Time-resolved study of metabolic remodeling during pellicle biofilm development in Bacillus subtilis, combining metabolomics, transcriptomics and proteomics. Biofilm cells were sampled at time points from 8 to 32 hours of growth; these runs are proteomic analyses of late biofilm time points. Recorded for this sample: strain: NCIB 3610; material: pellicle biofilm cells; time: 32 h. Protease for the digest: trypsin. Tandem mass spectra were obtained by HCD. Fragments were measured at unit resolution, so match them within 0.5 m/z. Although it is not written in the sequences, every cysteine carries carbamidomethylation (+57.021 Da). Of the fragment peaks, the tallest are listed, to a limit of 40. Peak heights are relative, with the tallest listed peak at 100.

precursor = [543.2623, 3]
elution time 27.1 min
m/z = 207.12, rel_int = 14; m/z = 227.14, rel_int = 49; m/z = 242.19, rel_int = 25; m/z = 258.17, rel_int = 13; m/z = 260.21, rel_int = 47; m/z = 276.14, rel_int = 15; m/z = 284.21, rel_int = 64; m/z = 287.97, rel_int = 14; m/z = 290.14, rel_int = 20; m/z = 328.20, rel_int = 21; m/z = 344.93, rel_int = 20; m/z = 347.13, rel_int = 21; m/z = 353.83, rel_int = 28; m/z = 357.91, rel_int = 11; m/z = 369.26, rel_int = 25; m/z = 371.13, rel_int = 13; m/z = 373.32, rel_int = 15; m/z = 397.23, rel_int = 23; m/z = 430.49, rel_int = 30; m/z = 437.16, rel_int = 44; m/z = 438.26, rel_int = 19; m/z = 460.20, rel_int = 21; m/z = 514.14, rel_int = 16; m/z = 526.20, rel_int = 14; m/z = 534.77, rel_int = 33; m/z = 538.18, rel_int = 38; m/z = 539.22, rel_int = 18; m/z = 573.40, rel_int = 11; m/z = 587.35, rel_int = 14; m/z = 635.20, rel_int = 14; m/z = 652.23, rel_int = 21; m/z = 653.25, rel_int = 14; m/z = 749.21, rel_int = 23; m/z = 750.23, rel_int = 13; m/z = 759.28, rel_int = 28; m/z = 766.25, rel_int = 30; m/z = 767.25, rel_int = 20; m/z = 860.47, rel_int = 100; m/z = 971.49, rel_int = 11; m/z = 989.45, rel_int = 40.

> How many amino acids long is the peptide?
It contains 13 residues.

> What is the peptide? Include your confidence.
#1 LKEESFQNNTFDR (prob. 0.99)

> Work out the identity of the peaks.
y2 at 290.14; y3 at 437.16; y4 at 538.18; y5 at 652.23; y6 at 766.25; b2 at 242.19; b3 at 371.13; y5-NH3 at 635.20; b5 or b10-H2O++ at 587.35; y4 isotope at 539.22; y6 isotope at 767.25

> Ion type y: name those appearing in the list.
y2, y3, y4, y5 and y6.

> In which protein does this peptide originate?
Alkaline phosphatase D (phoD, P42251), residues 14 to 26.

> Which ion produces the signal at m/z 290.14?
What appears at m/z 290.14 is y2, namely the last 2 residues (DR), charge 1+.